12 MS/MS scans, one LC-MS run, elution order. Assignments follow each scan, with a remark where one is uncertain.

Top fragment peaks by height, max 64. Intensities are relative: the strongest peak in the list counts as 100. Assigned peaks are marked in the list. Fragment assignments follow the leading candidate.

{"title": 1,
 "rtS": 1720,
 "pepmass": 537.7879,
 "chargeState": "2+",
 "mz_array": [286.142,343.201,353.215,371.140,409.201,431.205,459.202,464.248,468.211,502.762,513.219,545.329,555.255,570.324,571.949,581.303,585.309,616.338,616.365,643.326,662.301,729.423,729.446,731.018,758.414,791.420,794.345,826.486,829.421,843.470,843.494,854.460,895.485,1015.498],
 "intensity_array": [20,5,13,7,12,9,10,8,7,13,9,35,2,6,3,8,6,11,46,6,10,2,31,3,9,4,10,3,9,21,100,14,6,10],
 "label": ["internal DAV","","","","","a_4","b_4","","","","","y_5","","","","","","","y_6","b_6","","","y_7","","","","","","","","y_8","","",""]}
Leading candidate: AC(cam)NIALDAVK, 99%
Intensity explained: 55%; Cleavages seen: 5 of 9

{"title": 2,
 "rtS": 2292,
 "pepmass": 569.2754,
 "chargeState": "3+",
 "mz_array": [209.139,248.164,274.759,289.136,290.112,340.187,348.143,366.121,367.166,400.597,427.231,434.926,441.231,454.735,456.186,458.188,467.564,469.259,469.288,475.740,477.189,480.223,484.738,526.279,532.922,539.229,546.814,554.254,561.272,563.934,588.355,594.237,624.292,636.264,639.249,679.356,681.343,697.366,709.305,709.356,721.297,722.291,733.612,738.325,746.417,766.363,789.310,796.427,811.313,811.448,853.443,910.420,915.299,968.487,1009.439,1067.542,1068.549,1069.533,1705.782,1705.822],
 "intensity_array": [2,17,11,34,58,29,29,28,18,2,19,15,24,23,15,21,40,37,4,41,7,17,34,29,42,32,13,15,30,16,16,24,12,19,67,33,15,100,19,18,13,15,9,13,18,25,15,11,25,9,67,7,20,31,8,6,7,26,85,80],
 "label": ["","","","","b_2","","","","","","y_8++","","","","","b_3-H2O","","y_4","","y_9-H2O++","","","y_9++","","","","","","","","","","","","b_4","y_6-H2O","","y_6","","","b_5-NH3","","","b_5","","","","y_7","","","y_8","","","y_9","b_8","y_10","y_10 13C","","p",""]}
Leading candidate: (fo)-FNWYVDGVEVHNAK, 85%; another sequence or form, 15%
Intensity explained: 43%; Cleavages seen: 7 of 13

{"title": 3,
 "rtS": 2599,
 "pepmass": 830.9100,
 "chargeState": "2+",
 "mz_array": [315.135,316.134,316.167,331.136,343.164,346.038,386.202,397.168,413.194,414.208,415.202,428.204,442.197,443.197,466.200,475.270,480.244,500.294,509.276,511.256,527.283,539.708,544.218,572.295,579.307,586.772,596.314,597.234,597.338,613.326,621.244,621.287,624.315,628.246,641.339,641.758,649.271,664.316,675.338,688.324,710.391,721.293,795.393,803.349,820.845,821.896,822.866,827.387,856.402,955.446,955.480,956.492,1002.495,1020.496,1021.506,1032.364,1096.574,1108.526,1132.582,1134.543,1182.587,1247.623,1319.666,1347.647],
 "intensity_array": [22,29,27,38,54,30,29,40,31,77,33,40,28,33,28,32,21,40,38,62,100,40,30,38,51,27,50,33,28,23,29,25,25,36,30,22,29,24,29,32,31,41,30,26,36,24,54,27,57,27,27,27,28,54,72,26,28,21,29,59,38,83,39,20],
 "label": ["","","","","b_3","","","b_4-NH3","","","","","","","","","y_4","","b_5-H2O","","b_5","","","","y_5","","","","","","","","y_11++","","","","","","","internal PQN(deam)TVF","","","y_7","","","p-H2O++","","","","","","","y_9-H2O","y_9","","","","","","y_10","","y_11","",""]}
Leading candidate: N(deam)QVALNPQN(deam)TVFDAK, 45%; NQ(deam)VALNPQN(deam)TVFDAK, 30%; N(deam)QVALNPQ(deam)NTVFDAK, 10%; NQ(deam)VALNPQ(deam)NTVFDAK, 10%
Localization is not certain.

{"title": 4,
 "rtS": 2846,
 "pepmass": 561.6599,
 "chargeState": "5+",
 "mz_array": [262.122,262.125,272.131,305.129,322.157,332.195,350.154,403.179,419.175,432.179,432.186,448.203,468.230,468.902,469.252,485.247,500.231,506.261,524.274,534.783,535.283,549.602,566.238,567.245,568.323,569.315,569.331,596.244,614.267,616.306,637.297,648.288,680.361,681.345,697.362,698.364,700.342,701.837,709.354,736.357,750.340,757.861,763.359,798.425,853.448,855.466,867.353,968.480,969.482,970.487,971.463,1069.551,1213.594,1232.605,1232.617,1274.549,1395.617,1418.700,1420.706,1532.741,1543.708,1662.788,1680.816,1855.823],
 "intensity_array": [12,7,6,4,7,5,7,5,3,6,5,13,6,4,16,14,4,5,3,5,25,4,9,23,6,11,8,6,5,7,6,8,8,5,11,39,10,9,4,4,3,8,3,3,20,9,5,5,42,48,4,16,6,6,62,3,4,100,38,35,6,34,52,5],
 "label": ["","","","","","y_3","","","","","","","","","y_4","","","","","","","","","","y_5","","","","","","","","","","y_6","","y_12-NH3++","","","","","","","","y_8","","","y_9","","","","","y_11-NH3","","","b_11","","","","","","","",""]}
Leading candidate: DVSQEDPEVQFNWYVDGVEVHNAK, 90%
Intensity explained: 10%; Cleavages seen: 7 of 23

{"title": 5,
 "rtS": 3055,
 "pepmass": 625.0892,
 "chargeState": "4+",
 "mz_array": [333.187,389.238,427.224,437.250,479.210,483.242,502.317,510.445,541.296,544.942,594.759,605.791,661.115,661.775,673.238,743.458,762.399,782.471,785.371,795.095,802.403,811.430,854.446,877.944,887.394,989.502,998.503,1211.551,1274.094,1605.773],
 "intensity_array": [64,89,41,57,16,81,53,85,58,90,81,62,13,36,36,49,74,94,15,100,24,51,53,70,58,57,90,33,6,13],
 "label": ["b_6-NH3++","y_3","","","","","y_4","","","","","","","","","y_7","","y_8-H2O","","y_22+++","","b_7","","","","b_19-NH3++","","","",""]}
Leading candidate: IVSRPEELREDDVGTGAGLLEIK at M+1, 25%; IVSRPEELR(cit)EDDVGTGAGLLEIK, 15%; another sequence or form, 60%
Deamidation and a 13C precursor both add about 1 Da.

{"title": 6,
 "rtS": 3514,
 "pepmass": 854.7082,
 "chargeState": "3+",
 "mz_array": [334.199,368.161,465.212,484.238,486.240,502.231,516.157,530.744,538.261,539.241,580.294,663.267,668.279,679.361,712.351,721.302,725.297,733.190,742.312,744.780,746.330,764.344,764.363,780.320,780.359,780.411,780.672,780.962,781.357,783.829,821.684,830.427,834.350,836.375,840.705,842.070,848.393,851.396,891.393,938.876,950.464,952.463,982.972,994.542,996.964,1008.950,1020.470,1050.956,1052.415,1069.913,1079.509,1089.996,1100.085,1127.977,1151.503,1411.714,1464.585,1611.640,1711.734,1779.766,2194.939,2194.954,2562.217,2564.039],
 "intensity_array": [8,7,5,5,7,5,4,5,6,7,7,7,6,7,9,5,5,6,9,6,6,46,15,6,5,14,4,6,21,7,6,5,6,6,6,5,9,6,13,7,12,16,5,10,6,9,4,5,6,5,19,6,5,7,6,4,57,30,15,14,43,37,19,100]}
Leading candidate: unassigned

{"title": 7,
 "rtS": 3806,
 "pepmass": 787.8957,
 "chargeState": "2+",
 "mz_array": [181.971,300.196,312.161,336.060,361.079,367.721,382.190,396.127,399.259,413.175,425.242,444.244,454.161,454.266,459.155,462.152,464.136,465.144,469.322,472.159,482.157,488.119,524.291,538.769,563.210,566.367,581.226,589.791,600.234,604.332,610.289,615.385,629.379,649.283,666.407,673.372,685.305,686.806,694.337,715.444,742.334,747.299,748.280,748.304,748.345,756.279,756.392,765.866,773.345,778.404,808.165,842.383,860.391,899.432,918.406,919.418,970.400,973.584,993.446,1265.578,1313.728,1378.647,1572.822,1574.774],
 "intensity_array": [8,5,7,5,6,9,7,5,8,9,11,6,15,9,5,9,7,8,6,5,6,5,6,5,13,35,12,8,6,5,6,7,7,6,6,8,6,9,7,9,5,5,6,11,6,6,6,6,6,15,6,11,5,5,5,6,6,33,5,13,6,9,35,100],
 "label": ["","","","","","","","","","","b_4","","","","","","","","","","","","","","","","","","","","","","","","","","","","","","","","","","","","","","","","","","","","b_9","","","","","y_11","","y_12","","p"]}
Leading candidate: PVLDSDGSFFLYSK, 55%; another sequence or form, 45%

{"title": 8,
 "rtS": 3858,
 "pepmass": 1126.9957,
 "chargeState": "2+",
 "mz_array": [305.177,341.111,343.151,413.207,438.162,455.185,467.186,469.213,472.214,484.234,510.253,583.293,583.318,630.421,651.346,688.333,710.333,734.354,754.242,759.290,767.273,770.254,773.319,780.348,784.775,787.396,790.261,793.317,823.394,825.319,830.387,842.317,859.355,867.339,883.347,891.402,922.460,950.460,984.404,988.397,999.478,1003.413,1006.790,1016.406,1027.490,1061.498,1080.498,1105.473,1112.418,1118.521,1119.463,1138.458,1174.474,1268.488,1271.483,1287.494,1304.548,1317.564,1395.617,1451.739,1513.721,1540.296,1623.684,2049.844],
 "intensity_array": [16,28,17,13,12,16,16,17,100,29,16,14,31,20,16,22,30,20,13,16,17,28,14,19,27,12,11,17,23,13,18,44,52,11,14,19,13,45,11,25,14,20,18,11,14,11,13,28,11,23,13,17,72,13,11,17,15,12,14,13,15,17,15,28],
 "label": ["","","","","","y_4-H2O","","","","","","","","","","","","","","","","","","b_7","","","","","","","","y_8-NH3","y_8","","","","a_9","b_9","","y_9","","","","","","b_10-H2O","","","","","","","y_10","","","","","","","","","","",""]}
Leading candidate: GFYPSDIAVEWESNGQPENN, 90%
Intensity explained: 22%; Cleavages seen: 5 of 19

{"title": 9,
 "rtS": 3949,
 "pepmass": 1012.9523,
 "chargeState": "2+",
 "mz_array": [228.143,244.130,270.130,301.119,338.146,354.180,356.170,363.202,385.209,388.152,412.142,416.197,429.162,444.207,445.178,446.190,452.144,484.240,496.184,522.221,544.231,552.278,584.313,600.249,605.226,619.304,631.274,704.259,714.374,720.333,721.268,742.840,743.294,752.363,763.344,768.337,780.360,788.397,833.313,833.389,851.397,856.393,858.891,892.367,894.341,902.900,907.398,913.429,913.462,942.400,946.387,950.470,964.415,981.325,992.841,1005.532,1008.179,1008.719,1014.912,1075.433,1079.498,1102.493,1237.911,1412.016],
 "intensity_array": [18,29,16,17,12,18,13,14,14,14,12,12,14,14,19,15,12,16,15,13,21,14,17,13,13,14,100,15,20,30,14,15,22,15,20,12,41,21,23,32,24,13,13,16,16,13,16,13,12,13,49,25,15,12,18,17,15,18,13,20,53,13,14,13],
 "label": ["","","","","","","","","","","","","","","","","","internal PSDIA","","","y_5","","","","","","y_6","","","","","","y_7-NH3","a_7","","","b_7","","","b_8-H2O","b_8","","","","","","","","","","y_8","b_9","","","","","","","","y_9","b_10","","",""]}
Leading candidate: GFYPSDIAVEWESNGQPE, 65%; another sequence or form, 35%

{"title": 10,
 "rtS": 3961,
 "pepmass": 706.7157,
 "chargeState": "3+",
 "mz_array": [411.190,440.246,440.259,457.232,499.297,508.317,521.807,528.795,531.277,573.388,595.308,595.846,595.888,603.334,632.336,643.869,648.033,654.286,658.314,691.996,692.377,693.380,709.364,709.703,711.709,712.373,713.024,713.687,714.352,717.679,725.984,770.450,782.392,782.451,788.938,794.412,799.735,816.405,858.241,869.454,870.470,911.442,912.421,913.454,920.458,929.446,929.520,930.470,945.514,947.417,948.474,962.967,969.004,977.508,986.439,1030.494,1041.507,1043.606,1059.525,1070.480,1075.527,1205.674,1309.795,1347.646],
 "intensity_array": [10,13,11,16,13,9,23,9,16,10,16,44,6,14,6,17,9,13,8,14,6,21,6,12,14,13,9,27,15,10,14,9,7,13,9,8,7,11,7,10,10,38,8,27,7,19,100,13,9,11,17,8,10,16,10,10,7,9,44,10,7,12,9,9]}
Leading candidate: no reliable match

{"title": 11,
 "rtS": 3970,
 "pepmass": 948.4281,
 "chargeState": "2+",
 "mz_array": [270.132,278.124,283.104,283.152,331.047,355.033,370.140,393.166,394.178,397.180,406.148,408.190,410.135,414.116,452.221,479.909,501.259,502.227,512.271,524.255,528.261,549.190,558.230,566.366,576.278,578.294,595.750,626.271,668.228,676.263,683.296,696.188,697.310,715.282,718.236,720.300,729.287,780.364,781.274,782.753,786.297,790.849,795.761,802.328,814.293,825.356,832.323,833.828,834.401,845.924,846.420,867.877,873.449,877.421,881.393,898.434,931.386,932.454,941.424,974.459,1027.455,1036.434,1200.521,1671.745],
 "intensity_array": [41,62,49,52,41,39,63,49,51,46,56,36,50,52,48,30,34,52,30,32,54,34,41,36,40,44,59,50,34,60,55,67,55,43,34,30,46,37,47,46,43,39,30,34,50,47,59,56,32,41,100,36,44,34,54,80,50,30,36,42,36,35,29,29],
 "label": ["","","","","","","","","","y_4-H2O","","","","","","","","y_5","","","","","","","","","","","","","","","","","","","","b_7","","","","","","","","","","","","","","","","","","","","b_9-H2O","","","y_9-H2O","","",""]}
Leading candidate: GFYPSDIAVEWESNGQP, 60%; another sequence or form, 40%

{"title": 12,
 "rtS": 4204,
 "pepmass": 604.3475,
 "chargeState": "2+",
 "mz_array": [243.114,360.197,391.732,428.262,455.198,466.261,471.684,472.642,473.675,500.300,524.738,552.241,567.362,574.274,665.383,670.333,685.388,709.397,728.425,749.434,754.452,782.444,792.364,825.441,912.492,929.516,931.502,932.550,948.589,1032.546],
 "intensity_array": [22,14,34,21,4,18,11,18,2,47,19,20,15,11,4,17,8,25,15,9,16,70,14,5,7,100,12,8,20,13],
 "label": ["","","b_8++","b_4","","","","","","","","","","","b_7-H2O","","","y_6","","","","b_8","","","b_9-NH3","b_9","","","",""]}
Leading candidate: RTVAAPSVFIF, 70%; another sequence or form, 30%

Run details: Proteolysis: trypsin. Acquisition instrument: Q Exactive.